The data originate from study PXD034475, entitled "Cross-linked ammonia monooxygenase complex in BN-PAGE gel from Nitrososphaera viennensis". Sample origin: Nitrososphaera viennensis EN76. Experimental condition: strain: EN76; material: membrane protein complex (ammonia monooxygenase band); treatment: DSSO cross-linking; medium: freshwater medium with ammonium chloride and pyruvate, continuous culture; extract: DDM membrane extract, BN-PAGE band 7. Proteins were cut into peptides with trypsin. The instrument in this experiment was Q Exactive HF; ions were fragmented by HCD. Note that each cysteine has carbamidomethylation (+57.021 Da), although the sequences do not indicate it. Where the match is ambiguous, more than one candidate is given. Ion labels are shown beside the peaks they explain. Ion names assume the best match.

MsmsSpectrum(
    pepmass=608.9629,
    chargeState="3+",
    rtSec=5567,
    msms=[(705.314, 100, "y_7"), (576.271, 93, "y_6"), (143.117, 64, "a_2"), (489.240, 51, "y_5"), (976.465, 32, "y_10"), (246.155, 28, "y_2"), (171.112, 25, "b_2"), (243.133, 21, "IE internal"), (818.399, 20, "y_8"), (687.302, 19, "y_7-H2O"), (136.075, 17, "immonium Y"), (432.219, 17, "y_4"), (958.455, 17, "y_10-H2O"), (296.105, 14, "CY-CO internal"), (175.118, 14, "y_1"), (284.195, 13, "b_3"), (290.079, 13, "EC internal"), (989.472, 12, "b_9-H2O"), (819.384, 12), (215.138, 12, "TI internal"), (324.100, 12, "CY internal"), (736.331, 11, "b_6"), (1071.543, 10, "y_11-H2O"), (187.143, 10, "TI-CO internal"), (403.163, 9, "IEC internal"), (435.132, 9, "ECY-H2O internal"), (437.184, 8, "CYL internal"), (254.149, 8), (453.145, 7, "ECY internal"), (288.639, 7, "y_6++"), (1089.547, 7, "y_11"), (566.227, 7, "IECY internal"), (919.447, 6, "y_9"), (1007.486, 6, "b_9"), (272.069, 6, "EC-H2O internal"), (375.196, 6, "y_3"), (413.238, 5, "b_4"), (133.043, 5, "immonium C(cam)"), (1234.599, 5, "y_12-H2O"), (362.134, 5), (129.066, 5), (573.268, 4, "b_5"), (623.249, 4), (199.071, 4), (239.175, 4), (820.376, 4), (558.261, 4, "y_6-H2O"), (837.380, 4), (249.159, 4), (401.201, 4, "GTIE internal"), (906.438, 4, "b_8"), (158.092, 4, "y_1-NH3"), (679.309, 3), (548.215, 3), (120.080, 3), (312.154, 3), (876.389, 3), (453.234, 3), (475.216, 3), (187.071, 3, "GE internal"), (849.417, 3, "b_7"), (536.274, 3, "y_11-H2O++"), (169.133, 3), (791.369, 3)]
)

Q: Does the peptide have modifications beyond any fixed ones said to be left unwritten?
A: Negative.

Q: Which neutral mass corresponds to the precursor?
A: 1823.867 Da = 3 × (m/z − 1.00728).

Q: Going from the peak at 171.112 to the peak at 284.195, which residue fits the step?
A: The gap equals 113.083 and corresponds to leucine or isoleucine (L/I), which has a residue mass of 113.084.

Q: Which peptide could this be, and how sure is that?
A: GIIECYLGTIESGGEAR
ID confidence: almost certain

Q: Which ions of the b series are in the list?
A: b2, b3, b4, b5, b6, b7, b8 and b9.

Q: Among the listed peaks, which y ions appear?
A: y1, y2, y3, y4, y5, y6, y7, y8, y9, y10 and y11.

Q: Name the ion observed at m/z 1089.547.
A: m/z 1089.547 is labelled y_11, which refers to the last 11 residues (LGTIESGGEAR), charge 1+.